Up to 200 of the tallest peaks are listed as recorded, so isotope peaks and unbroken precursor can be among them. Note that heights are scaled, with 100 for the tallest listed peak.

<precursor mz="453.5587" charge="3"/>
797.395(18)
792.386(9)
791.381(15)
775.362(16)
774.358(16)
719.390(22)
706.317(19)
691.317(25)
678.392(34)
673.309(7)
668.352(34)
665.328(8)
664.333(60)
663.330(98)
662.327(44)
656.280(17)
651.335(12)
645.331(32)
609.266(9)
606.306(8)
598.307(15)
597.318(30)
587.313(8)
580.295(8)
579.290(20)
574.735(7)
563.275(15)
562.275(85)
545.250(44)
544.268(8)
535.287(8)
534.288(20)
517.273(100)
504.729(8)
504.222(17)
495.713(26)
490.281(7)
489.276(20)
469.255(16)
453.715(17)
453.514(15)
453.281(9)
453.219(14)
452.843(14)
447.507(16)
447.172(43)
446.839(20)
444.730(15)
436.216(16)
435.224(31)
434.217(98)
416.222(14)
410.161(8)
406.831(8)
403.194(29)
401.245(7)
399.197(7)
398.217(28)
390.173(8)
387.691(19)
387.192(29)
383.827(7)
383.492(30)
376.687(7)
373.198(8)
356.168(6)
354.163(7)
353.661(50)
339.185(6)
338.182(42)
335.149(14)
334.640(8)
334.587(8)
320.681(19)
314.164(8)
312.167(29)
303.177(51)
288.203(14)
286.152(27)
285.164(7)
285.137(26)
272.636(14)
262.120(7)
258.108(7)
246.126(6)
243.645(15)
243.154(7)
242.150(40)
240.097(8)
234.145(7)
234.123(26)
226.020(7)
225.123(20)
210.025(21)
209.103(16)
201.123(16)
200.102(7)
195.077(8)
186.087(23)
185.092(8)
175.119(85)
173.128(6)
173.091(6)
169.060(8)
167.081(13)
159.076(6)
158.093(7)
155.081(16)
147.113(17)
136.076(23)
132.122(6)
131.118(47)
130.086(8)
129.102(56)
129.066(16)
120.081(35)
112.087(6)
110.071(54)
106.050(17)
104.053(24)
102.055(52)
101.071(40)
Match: LFHAQAEQMQR
Assignment confidence: near certain, 99%
Could also be: none close
Modified residues: none; Chemical formula: C58H91N19O17S; Calculated monoisotopic mass: 1357.6561 Da; Explained intensity: 32%; Bond coverage: 8 of 10; Organism: Toxoplasma gondii; Neutral mass: 1357.654 Da; Order not shown by the fragments: L1-H3
Fragment matches: [(101.071, "imm Q"), (102.055, "imm E"), (104.053, "imm M"), (110.071, "imm H"), (112.087, "imm R-NH3"), (120.081, "imm F"), (158.093, "y1-NH3+"), (175.119, "y1+"), (286.152, "y2-NH3+"), (303.177, "y2+"), (356.168, "internal FHA"), (398.217, "b3+"), (399.197, "b7++"), (434.217, "y3+"), (435.224, "y3+ M+1"), (469.255, "b4+"), (544.268, "y4-H2O+"), (545.250, "y4-NH3+"), (562.275, "y4+"), (563.275, "y4+ M+1"), (597.318, "b5+"), (668.352, "b6+"), (673.309, "y5-H2O+"), (691.317, "y5+"), (797.395, "b7+")]

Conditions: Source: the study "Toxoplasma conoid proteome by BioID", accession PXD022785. The sample derives from Toxoplasma gondii RH. The study sought to identify conoid-associated proteins in Toxoplasma gondii tachyzoites by proximity biotinylation (BioID). Three apical bait proteins (SAS6L, RNG2, MORN3) were fused to the biotin ligase BirA*, and streptavidin-enriched proteins were compared with those from the untagged parental line by label-free spectral counting. Recorded for this sample: strain: RH Δku80 TATi; material: tachyzoites; treatment: biotin; dose: 150 µM; time: 24 h; medium: ED1 medium in human foreskin fibroblasts; extract: streptavidin pulldown. The protease here was trypsin. Instrument | Q Exactive.